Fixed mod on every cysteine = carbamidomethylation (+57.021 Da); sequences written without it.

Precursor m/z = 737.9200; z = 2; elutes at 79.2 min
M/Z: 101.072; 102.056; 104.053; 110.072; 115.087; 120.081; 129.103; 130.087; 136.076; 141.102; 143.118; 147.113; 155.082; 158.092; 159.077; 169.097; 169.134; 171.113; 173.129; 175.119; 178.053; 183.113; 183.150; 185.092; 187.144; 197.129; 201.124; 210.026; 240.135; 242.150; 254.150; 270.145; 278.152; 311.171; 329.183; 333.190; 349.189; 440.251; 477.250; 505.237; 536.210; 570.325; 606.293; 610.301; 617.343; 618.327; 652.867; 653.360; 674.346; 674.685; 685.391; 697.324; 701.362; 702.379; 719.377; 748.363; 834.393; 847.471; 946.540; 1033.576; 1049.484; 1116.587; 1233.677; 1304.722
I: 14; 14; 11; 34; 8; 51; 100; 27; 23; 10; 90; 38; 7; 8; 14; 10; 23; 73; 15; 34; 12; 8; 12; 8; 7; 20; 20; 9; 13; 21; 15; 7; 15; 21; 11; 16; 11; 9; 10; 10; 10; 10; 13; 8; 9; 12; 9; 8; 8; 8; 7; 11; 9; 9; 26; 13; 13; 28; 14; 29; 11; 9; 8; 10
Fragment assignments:
| m/z | ion |
|---|---|
| 101.072 | Q immonium |
| 102.056 | E immonium |
| 104.053 | M immonium |
| 129.103 | y1-H2O |
| 130.087 | y1-NH3 |
| 143.118 | a2 |
| 147.113 | y1 |
| 159.077 | internal AS |
| 171.113 | b2 |
| 173.129 | internal SL-CO |
| 183.113 | internal SL-H2O |
| 201.124 | internal SL |
| 242.150 | b3 |
| 278.152 | y2 |
| 311.171 | b4-H2O |
| 329.183 | b4 |
| 349.189 | y3 |
| 477.250 | y4 |
| 606.293 | y5 |
| 617.343 | y11^2+ |
| 652.867 | y12^2+ |
| 701.362 | y6-H2O |
| 719.377 | y6 |
| 847.471 | y7 |
| 946.540 | y8 |
| 1033.576 | y9 |
| 1233.677 | y11 |
| 1304.722 | y12 |
Match: AVASLSVKLEQAMK (prob. 0.99)
Formula: C64H115N17O20S; Calculated mass: 1473.8225 Da; Mass error: +2.0 ppm; Share of listed intensity explained: 58%; Cleavages seen: 12 of 13; Source protein: Nucleoprotein TPR (TPR, P12270); Taxon: Homo sapiens; Precursor neutral mass: 1473.825 Da

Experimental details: In terms of species, the sample is from Homo sapiens. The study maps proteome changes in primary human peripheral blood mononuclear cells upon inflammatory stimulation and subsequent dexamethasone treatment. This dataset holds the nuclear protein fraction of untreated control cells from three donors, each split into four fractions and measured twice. Sample conditions: material: peripheral blood mononuclear cells; treatment: untreated control; extract: nuclear proteins; method: Q Exactive LC-MS/MS. Protease for the digest: trypsin. Fragmentation method: HCD.